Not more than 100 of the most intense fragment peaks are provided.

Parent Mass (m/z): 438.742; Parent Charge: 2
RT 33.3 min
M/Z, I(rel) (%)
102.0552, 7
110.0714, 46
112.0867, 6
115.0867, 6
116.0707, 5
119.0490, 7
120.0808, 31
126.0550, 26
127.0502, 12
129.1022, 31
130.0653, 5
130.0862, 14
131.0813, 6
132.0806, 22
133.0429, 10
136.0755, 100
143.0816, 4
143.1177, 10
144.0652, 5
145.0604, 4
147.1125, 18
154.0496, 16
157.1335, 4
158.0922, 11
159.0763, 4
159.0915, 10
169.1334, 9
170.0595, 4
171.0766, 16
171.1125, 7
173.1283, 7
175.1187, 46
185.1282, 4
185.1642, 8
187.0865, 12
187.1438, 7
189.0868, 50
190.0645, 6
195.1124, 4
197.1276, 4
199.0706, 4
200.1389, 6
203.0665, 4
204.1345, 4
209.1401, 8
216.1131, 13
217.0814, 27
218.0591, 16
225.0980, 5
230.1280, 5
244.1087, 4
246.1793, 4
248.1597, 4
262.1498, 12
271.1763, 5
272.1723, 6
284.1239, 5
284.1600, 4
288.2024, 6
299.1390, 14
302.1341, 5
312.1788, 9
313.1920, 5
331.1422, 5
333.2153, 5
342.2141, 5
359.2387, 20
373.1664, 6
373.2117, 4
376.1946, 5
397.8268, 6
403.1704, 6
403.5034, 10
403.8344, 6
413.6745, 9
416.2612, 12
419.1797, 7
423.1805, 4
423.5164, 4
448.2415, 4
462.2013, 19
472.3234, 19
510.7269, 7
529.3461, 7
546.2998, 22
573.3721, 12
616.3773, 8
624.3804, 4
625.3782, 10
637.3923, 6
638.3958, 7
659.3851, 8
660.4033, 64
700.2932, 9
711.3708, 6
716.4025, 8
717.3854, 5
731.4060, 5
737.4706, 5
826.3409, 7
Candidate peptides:
1) SESTLALR: firm
Modified residues: none
Molecular formula: C36H65N11O14
Theoretical neutral mass: 875.4712 Da
Backbone bonds with an ion: 6 of 7
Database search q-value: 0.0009
Protein: Scavenger receptor cysteine-rich domain-containing protein DMBT1 (DMBT1, Q9UGM3)
Residues: 1503-1510
Species: Homo sapiens
Observed mass: 875.469 Da
Termini: one end was not made by the enzyme
Residues whose order the peaks leave open: S1-E2
What each peak is: 175.1187: y1 | 288.2024: y2 | 359.2387: y3 | 472.3234: y4 | 573.3721: y5 | 660.4033: y6 | 217.0814: b2 | 158.0922: y1-NH3 | 271.1763: y2-NH3 | 342.2141: y3-NH3 | 199.0706: b2-H2O | 189.0868: a2 | 102.0552: immonium E | 112.0867: immonium R-NH3

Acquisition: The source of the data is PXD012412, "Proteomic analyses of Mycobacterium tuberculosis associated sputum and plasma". The study covers Mycobacterium tuberculosis and Homo sapiens. Conditions of this sample: extract: FASP tryptic digest. enzyme=trypsin. Acquisition details: instrument Q Exactive, fragmentation HCD.